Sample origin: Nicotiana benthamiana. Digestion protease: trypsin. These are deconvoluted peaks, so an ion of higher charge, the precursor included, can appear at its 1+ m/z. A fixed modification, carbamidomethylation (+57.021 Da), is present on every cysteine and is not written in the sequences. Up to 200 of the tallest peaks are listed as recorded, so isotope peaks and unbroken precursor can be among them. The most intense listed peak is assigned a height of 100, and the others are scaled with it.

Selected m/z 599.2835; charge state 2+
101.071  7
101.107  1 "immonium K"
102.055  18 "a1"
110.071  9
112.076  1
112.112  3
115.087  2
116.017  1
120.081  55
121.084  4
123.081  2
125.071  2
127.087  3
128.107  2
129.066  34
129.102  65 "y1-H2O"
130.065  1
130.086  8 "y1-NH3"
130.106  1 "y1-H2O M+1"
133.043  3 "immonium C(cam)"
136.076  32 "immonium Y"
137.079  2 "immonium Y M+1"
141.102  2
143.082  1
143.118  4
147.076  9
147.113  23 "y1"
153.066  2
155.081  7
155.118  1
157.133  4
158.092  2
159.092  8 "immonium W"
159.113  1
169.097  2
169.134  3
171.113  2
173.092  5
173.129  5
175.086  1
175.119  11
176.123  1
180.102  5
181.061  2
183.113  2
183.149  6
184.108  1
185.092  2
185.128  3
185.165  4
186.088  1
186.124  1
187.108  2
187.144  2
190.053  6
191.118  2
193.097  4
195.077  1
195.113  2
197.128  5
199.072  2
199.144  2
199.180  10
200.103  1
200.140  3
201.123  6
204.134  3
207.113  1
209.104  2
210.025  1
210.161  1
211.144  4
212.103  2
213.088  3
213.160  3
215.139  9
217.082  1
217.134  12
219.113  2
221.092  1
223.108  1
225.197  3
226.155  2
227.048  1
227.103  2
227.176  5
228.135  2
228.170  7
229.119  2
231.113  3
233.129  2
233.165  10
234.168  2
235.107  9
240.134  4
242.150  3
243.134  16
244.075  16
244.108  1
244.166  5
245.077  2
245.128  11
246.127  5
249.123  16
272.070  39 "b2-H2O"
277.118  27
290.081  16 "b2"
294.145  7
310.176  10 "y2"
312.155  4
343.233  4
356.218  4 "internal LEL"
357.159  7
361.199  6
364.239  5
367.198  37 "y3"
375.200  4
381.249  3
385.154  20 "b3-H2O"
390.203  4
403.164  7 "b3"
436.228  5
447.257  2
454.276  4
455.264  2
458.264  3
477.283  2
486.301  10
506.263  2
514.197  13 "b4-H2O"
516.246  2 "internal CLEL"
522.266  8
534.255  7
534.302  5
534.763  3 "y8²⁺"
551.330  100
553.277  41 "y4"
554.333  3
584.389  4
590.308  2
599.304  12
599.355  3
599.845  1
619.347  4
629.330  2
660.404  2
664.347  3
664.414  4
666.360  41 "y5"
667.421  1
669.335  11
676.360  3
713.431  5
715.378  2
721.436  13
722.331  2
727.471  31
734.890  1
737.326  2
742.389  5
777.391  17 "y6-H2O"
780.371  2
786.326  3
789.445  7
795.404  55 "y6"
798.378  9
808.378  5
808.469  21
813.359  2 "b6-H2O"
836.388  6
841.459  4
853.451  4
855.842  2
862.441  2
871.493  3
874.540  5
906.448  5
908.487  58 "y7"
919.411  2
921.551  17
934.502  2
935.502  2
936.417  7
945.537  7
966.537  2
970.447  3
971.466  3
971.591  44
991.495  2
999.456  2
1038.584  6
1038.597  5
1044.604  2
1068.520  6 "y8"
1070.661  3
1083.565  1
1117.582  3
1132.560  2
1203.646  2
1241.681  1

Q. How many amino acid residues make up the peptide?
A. Residue count: 9.

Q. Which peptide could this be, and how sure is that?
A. ECLELWGYK
Reliability: 99%

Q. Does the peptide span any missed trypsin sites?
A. Missed cleavages: none.

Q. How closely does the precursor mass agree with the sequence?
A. By calculation the m/z is 599.2841, which means an error of -1.0 ppm.

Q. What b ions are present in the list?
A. b2 and b3.